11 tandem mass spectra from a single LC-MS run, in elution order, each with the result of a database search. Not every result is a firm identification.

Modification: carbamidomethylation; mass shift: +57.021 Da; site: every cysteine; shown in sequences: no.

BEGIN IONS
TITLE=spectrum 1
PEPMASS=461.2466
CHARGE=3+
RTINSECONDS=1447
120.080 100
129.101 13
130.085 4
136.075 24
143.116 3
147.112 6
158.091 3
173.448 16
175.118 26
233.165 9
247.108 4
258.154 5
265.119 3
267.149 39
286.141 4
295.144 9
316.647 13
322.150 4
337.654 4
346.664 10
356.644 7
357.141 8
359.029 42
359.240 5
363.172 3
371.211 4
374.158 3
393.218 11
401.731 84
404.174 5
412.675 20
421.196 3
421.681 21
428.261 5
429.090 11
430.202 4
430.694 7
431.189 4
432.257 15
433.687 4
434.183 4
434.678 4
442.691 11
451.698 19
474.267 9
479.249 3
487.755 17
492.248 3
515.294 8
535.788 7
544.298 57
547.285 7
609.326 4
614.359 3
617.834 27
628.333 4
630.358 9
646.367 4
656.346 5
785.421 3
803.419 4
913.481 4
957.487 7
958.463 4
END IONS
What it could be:
  FFIGDVRDKER [0.99]
Modified residues: none | Taxon: Fusobacterium nucleatum | Residues the ladder does not order: G4-D5, V6-R7, K9-E10
Fragment ions: 175.118 [y1] | 432.257 [y3] | 547.285 [y4] | 401.731 [y6++] | 487.755 [y8++] | 544.298 [y9++] | 617.834 [y10++] | 295.144 [b2] | 158.091 [y1-NH3] | 785.421 [y6-NH3] | 393.218 [y6-NH3++] | 957.487 [y8-NH3] | 479.249 [y8-NH3++] | 535.788 [y9-NH3++] | 609.326 [y10-NH3++] | 267.149 [a2] | 286.141 [int. IGD] | 120.080 [imm F]

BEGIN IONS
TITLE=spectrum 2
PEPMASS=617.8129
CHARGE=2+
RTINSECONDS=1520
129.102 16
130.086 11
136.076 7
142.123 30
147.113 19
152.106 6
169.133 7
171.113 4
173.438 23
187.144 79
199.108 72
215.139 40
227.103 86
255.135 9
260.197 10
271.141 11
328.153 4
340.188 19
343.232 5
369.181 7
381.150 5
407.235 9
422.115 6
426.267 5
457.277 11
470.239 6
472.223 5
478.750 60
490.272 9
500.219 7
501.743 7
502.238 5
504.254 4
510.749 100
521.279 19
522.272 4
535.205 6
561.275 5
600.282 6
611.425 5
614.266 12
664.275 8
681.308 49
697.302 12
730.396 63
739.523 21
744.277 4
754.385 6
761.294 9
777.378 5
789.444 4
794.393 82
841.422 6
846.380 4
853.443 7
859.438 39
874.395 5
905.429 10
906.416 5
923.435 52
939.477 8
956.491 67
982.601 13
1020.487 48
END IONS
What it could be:
  ITPELCNM(+15.99)LK [0.99]
Modified residues: oxidation on M8 | Taxon: Fusobacterium nucleatum | Residues the ladder does not order: none
Fragment ions: 147.113 [y1] | 260.197 [y2] | 407.235 [y3] | 521.279 [y4] | 681.308 [y5] | 794.393 [y6] | 923.435 [y7] | 1020.487 [y8] | 510.749 [y8++] | 561.275 [y9++] | 215.139 [b2] | 129.102 [y1-H2O] | 130.086 [y1-NH3] | 457.277 [y4-CH4SO] | 504.254 [y4-NH3] | 664.275 [y5-NH3] | 730.396 [y6-CH4SO] | 777.378 [y6-NH3] | 859.438 [y7-CH4SO] | 905.429 [y7-H2O] | 906.416 [y7-NH3] | 956.491 [y8-CH4SO] | 478.750 [y8-CH4SO++] | 501.743 [y8-H2O++] | 502.238 [y8-NH3++] | 187.144 [a2] | 171.113 [int. TP-CO] | 199.108 [int. TP] | 227.103 [int. PE] | 328.153 [int. TPE] | 340.188 [int. PEL] | 422.115 [int. CNM(+15.99)] | 500.219 [int. PELC] | 535.205 [int. LCNM(+15.99)] | 614.266 [int. PELCN] | 761.294 [int. PELCNM(+15.99)]

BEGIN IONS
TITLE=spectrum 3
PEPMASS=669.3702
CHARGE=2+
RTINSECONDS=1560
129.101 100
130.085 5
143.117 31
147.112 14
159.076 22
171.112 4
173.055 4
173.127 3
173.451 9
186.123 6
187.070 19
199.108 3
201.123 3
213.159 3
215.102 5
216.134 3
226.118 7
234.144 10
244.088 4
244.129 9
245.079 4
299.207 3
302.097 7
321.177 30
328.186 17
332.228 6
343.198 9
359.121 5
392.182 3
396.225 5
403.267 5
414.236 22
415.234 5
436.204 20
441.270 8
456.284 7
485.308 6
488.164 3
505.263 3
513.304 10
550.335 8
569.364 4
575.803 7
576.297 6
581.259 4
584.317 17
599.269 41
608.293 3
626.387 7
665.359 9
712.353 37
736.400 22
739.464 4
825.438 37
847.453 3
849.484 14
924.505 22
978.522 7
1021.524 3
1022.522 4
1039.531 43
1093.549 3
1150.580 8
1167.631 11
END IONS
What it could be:
  GIKDVIIYDSSK [0.99]
Modified residues: none | Taxon: Fusobacterium nucleatum | Residues the ladder does not order: G1-I2
Fragment ions: 147.112 [y1] | 234.144 [y2] | 321.177 [y3] | 436.204 [y4] | 599.269 [y5] | 712.353 [y6] | 825.438 [y7] | 924.505 [y8] | 1039.531 [y9] | 1167.631 [y10] | 584.317 [y10++] | 171.112 [b2] | 299.207 [b3] | 414.236 [b4] | 513.304 [b5] | 626.387 [b6] | 739.464 [b7] | 129.101 [y1-H2O] | 130.085 [y1-NH3] | 216.134 [y2-H2O] | 581.259 [y5-H2O] | 1021.524 [y9-H2O] | 575.803 [y10-NH3++] | 396.225 [b4-H2O] | 143.117 [a2] | 485.308 [a5] | 213.159 [int. VI] | 215.102 [int. DV] | 244.129 [int. KD] | 328.186 [int. DVI] | 343.198 [int. KDV] | 392.182 [int. IYD] | 441.270 [int. DVII] | 456.284 [int. IKDV] | 505.263 [int. IIYD] | 1022.522 [y9-H2O iso1]

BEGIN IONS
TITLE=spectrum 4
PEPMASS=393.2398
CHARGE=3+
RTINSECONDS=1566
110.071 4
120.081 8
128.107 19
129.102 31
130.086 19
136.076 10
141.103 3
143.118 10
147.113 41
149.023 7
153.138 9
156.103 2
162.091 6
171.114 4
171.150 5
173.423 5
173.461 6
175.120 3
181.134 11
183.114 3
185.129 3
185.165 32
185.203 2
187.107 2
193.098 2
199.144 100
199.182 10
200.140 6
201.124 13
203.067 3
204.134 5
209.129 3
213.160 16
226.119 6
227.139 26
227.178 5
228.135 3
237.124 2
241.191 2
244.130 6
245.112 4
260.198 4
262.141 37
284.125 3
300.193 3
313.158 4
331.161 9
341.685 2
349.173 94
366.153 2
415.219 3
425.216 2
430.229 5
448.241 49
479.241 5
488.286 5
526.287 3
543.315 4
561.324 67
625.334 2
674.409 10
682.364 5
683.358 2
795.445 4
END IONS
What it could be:
  VLGILGHGNIGK [0.99]
Modified residues: none | Residues the ladder does not order: V1-L2, G3-I4, G8-I10
Fragment ions: 147.113 [y1] | 204.134 [y2] | 488.286 [y5] | 625.334 [y6] | 682.364 [y7] | 341.685 [y7++] | 795.445 [y8] | 213.160 [b2] | 129.102 [y1-H2O] | 130.086 [y1-NH3] | 187.107 [y2-NH3] | 300.193 [y3-NH3] | 185.165 [a2] | 110.071 [imm H]

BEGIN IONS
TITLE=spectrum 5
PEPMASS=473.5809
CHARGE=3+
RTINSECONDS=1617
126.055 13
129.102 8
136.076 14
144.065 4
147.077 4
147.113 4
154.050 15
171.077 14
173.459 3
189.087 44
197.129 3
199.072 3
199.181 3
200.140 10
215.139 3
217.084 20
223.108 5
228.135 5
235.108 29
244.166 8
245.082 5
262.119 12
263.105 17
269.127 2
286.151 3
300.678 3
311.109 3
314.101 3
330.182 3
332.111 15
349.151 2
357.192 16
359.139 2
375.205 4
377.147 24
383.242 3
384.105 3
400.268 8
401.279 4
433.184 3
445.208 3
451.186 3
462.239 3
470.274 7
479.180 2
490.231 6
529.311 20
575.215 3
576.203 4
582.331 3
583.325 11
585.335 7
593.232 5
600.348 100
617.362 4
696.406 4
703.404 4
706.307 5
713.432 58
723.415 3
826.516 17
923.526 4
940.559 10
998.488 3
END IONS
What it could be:
  SEDFNLLAERPK [0.99]
Modified residues: none | Taxon: Fusobacterium nucleatum | Residues the ladder does not order: S1-E2
Fragment ions: 147.113 [y1] | 244.166 [y2] | 400.268 [y3] | 529.311 [y4] | 600.348 [y5] | 300.678 [y5++] | 713.432 [y6] | 826.516 [y7] | 940.559 [y8] | 217.084 [b2] | 332.111 [b3] | 479.180 [b4] | 706.307 [b6] | 129.102 [y1-H2O] | 383.242 [y3-NH3] | 583.325 [y5-NH3] | 696.406 [y6-NH3] | 923.526 [y8-NH3] | 199.072 [b2-H2O] | 314.101 [b3-H2O] | 575.215 [b5-H2O] | 189.087 [a2] | 451.186 [a4] | 200.140 [int. NL-CO] | 228.135 [int. NL] | 235.108 [int. DF-CO] | 262.119 [int. FN] | 263.105 [int. DF] | 286.151 [int. ER] | 357.192 [int. AER] | 375.205 [int. FNL] | 377.147 [int. DFN] | 470.274 [int. LAER] | 490.231 [int. DFNL]

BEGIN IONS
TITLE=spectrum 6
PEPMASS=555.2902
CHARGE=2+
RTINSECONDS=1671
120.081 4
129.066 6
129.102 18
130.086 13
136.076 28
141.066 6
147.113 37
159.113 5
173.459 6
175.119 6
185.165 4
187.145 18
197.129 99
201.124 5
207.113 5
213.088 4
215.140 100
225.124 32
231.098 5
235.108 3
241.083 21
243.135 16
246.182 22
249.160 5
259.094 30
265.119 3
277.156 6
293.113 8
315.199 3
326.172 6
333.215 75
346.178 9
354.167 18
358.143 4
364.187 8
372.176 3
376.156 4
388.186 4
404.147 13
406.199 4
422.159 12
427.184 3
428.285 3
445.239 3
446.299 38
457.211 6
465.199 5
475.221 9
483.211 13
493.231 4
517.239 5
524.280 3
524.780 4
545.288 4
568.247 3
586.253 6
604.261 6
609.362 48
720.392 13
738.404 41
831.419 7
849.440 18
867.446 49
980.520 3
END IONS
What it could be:
  ELEEYLSVK [0.85]
  EIEEYLSVK [0.15]
Mass alone cannot separate the I and L versions.
Modified residues: none | Taxon: Fusobacterium nucleatum | Residues the ladder does not order: none
Fragment ions for the leading candidate: 147.113 [y1] | 246.182 [y2] | 333.215 [y3] | 446.299 [y4] | 609.362 [y5] | 738.404 [y6] | 867.446 [y7] | 980.520 [y8] | 243.135 [b2] | 372.176 [b3] | 129.102 [y1-H2O] | 130.086 [y1-NH3] | 315.199 [y3-H2O] | 428.285 [y4-H2O] | 720.392 [y6-H2O] | 849.440 [y7-H2O] | 225.124 [b2-H2O] | 354.167 [b3-H2O] | 483.211 [b4-H2O] | 215.140 [a2] | 201.124 [int. LS] | 231.098 [int. EE-CO] | 241.083 [int. EE-H2O] | 249.160 [int. YL-CO] | 259.094 [int. EE] | 265.119 [int. EY-CO] | 277.156 [int. YL] | 293.113 [int. EY] | 346.178 [int. YLS-H2O] | 364.187 [int. YLS] | 388.186 [int. EYL-H2O] | 404.147 [int. EEY-H2O] | 406.199 [int. EYL] | 422.159 [int. EEY] | 493.231 [int. EYLS] | 136.076 [imm Y]

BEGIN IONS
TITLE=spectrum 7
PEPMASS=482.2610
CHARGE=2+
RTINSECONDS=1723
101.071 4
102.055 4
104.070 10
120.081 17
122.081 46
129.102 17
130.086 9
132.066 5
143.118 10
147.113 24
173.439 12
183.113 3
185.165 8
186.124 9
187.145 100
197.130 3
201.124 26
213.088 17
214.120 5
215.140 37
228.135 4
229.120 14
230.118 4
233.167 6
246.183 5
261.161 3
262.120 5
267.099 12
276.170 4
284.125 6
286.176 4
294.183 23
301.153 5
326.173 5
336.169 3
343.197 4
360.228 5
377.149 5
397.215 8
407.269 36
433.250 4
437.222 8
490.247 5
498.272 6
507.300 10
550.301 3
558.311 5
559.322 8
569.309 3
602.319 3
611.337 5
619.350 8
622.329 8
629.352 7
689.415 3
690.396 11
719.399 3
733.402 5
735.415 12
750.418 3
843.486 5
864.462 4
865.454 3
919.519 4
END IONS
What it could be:
  VELDFNVK [0.99]
Modified residues: none | Taxon: Fusobacterium nucleatum | Residues the ladder does not order: none
Fragment ions: 147.113 [y1] | 246.183 [y2] | 360.228 [y3] | 507.300 [y4] | 622.329 [y5] | 735.415 [y6] | 864.462 [y7] | 229.120 [b2] | 129.102 [y1-H2O] | 130.086 [y1-NH3] | 343.197 [y3-NH3] | 201.124 [a2] | 377.149 [int. DFN] | 102.055 [imm E] | 120.081 [imm F]

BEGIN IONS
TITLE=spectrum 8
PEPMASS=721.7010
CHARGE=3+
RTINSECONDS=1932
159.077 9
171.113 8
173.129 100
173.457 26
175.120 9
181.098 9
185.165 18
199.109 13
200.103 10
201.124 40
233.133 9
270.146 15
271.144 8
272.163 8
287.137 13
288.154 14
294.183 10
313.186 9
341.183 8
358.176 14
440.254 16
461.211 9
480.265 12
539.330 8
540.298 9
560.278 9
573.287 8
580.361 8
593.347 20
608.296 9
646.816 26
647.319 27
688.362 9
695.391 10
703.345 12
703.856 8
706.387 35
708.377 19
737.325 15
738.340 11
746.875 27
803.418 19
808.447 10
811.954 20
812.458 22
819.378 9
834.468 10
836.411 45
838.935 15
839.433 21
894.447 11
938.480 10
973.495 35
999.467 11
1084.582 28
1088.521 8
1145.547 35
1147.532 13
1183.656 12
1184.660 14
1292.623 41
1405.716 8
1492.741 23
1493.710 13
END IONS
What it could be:
  SLSAQALSIFGDHQDIYAAR [0.99]
Modified residues: none | Taxon: Fusobacterium nucleatum | Residues the ladder does not order: S1-L2, A4-Q5, H13-Q14, Y17-A19
Fragment ions: 175.120 [y1] | 480.265 [y4] | 593.347 [y5] | 708.377 [y6] | 973.495 [y8] | 1088.521 [y9] | 1145.547 [y10] | 573.287 [y10++] | 1292.623 [y11] | 646.816 [y11++] | 1405.716 [y12] | 703.345 [y12++] | 1492.741 [y13] | 746.875 [y13++] | 803.418 [y14++] | 838.935 [y15++] | 938.480 [y17++] | 201.124 [b2] | 288.154 [b3] | 738.340 [y13-NH3++] | 894.447 [y16-NH3++] | 270.146 [b3-H2O] | 341.183 [b4-H2O] | 173.129 [a2] | 159.077 [int. SA] | 271.144 [int. AQA] | 272.163 [int. LSA] | 287.137 [int. SAQ] | 358.176 [int. SAQA] | 647.319 [y11++ iso1] | 839.433 [y15++ iso1]

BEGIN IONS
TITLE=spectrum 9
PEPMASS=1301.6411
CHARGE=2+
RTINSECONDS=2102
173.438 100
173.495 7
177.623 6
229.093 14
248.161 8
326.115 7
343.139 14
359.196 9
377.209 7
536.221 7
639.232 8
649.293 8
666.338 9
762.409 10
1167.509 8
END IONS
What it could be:
  NNNLNLVGIFSHLSDSDGNTIETK [0.60]
Fragment ions: 248.161 [y2] | 377.209 [y3] | 762.409 [y7] | 229.093 [b2] | 343.139 [b3] | 359.196 [y3-H2O] | 326.115 [b3-NH3] | 666.338 [b6-NH3]

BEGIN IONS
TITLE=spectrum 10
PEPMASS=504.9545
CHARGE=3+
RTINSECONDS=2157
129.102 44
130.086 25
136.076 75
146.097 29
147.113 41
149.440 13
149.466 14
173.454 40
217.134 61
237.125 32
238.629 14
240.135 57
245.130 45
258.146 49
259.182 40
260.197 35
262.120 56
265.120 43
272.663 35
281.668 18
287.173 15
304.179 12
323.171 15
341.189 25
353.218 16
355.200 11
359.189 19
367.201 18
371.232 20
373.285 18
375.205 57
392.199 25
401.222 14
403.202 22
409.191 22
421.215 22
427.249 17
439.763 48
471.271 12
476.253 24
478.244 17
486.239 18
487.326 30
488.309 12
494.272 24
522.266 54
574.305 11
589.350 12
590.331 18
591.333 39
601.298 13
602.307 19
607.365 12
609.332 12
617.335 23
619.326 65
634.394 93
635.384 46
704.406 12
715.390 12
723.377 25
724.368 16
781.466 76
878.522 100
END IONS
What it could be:
  EKTYIPFFNLLK [0.99]
Modified residues: none | Taxon: Fusobacterium nucleatum | Residues the ladder does not order: E1-K2, Y4-I5
Fragment ions: 147.113 [y1] | 260.197 [y2] | 373.285 [y3] | 487.326 [y4] | 634.394 [y5] | 781.466 [y6] | 878.522 [y7] | 439.763 [y7++] | 258.146 [b2] | 359.189 [b3] | 129.102 [y1-H2O] | 130.086 [y1-NH3] | 240.135 [b2-H2O] | 617.335 [b5-H2O] | 375.205 [int. FNL] | 392.199 [int. PFF] | 409.191 [int. FFN] | 619.326 [int. PFFNL] | 136.076 [imm Y]

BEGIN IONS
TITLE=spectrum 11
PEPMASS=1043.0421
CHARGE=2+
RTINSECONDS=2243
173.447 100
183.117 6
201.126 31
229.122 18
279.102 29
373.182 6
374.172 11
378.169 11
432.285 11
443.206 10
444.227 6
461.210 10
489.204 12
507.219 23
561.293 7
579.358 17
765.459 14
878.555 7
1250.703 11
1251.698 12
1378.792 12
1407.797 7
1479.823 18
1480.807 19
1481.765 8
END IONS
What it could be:
  EVYDVTGAGDTVISVFTLAK [0.90]
Modified residues: none | Taxon: Fusobacterium nucleatum | Residues the ladder does not order: E1-V2, Y3-D4, G7-A8, G9-V12, S14-V15, T17-K20
Fragment ions: 432.285 [y4] | 579.358 [y5] | 765.459 [y7] | 878.555 [y8] | 1250.703 [y12] | 1378.792 [y14] | 1479.823 [y15] | 229.122 [b2] | 507.219 [b4] | 374.172 [b3-H2O] | 489.204 [b4-H2O] | 201.126 [a2] | 378.169 [int. VYD] | 1251.698 [y12 iso1]

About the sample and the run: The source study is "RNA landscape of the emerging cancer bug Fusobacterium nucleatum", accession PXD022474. Sample species: Fusobacterium nucleatum subsp. nucleatum ATCC 23726. Sample conditions: strain: ATCC 23726. The protease used was trypsin. Peptides were fragmented with HCD and the spectra were recorded on Orbitrap Fusion.